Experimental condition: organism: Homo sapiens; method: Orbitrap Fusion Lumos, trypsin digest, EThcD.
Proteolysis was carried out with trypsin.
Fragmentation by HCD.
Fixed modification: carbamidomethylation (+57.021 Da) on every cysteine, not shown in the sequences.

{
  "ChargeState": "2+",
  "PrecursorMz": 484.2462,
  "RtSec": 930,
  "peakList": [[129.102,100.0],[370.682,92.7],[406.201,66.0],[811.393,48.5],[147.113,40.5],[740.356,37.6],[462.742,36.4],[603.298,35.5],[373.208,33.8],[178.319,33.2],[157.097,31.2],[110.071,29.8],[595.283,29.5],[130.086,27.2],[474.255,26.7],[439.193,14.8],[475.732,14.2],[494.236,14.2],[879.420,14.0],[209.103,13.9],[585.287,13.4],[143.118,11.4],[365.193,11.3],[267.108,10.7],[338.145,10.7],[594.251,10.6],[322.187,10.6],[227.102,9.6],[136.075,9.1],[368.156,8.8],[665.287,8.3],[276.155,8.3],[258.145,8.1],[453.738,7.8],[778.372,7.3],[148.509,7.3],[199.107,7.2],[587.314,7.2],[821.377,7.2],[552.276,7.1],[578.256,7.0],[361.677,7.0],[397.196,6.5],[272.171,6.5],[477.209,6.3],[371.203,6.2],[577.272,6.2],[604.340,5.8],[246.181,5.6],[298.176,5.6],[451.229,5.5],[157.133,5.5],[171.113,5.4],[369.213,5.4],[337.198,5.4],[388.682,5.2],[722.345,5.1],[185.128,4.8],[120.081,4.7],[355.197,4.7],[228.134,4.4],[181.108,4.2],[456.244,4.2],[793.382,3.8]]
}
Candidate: [+43.0058]-IAHETPEK
Conf.: 90%
Modified residues: carbamylation on the N-terminus
Calculated monoisotopic mass: 966.4771 Da
Error: +0.8 ppm
Precursor neutral mass: 966.478 Da
Order not fixed by the main ion series: none
Labelled peaks: 129.102 [a1+] | 370.682 [y6++] | 406.201 [y7++] | 811.393 [y7+] | 147.113 [y1+] | 740.356 [y6+] | 603.298 [y5+] | 373.208 [y3+] | 157.097 [b1+] | 110.071 [Imm-H] | 595.283 [b5+] | 130.086 [y1-NH3+] | 474.255 [y4+] | 439.193 [int(AHET)] | 475.732 [p-NH3++] | 494.236 [b4+] | 209.103 [int(AH)] | 585.287 [y5-H2O+] | 365.193 [b3+] | 267.108 [int(HE)] | 338.145 [int(AHE)] | 227.102 [int(PE)] | 368.156 [int(HET)] | 276.155 [y2+] | 258.145 [y2-H2O+] | 199.107 [int(TP)] | 821.377 [b7+] | 361.677 [y6-H2O++] | 397.196 [y7-H2O++] | 577.272 [b5-H2O+] | 171.113 [int(TP-CO)] | 337.198 [a3+] | 722.345 [y6-H2O+] | 355.197 [y3-H2O+] | 228.134 [b2+] | 181.108 [int(AH-CO)] | 456.244 [y4-H2O+] | 793.382 [y7-H2O+]